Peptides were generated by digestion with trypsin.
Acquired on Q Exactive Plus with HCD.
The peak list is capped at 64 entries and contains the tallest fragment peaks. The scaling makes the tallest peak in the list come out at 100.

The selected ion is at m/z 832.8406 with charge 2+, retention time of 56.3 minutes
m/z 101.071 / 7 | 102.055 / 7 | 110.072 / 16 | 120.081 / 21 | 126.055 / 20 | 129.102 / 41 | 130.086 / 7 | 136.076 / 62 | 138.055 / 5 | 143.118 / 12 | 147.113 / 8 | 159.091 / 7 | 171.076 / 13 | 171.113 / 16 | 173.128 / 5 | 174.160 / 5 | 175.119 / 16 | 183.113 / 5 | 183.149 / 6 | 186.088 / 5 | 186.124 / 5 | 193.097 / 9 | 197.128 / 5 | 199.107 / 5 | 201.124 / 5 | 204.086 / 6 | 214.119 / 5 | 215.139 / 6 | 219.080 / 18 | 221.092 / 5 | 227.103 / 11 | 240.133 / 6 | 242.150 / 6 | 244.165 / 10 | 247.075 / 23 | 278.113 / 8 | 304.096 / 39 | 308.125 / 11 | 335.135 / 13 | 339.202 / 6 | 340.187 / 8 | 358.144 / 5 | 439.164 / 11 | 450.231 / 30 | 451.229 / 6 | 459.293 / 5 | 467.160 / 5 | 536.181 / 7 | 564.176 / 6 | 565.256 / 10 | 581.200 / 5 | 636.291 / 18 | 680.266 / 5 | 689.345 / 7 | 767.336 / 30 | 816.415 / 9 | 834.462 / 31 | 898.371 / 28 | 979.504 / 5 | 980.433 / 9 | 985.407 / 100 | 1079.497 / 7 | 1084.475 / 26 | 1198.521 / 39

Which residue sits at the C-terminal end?
It is arginine (R).

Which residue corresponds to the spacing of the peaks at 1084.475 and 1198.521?
Gap 114.046: asparagine (N), residue mass 114.043.

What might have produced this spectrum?
* DMGYNVSMMADSTSR - fairly confident, 90%

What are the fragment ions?
175.119 [y(1)+]; 450.231 [y(4)+]; 565.256 [y(5)+]; 636.291 [y(6)+]; 767.336 [y(7)+]; 898.371 [y(8)+]; 985.407 [y(9)+]; 1084.475 [y(10)+]; 1198.521 [y(11)+]; 247.075 [b(2)+]; 304.096 [b(3)+]; 467.160 [b(4)+]; 581.200 [b(5)+]; 680.266 [b(6)+]; 564.176 [b(5)-NH3+]; 219.080 [a(2)+]; 439.164 [a(4)+]; 186.124 [internal NV-CO]; 193.097 [internal GY-CO]; 214.119 [internal NV]; 221.092 [internal GY]; 278.113 [internal YN]; 335.135 [internal GYN]; 136.076 [immonium Y]

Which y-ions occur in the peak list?
y1, y4, y5, y6, y7, y8, y9, y10 and y11.

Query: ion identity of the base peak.
Peak at m/z 985.407, assigned y(9)+: the last 9 residues (SMMADSTSR), charge 1+.

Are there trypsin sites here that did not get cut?
There are none.

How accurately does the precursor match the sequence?
theoretical_mz=832.8393; error=+1.6 ppm.